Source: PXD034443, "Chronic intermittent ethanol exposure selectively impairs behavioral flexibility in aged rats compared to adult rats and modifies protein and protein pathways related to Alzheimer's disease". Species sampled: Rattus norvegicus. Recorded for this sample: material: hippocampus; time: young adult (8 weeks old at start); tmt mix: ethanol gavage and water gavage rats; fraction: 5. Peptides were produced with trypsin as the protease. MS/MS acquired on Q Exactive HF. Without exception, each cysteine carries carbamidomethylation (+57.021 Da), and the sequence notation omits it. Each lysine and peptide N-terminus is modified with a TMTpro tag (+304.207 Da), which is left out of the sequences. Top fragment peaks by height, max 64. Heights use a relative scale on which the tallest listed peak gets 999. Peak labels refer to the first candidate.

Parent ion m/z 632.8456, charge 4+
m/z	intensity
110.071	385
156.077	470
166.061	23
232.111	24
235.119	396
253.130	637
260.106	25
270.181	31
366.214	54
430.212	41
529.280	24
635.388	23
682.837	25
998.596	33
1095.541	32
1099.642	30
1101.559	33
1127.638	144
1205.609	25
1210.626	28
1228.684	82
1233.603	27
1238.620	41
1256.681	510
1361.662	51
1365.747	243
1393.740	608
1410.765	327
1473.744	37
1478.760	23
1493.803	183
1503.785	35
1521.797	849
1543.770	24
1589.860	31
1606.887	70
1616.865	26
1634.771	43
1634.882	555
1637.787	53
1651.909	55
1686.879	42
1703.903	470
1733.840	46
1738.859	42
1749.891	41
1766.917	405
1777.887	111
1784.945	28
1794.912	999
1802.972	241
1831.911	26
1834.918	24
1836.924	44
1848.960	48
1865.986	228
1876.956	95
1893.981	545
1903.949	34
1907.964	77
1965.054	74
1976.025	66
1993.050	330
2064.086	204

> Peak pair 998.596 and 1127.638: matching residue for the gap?
The two peaks differ by 129.042; this matches glutamate (E), residue mass 129.043.

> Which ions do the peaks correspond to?
156.077 (y1) | 253.130 (y2) | 366.214 (y3) | 635.388 (y6) | 998.596 (b3) | 1127.638 (b4) | 1256.681 (b5) | 1393.740 (b6) | 1521.797 (b7) | 1634.882 (b8) | 1794.912 (b9) | 1893.981 (b10) | 1993.050 (b11) | 2064.086 (b12) | 235.119 (y2-H2O) | 1503.785 (b7-H2O) | 1616.865 (b8-H2O) | 1777.887 (b9-NH3) | 1876.956 (b10-NH3) | 1976.025 (b11-NH3) | 1099.642 (a4) | 1228.684 (a5) | 1365.747 (a6) | 1493.803 (a7) | 1606.887 (a8) | 1766.917 (a9) | 1865.986 (a10) | 1965.054 (a11) | 232.111 (internal CV-CO) | 260.106 (internal CV) | 270.181 (internal VVA) | 430.212 (internal CVVA) | 110.071 (imm(H))

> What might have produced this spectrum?
KTCEEHQLCVVAVLPH
Confidence: 0.99

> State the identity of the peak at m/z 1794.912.
m/z 1794.912 is labelled b9, which refers to the first 9 residues (KTCEEHQLC), charge 1+.

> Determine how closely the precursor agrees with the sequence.
A theoretical m/z of 632.8457 puts the error at -0.1 ppm.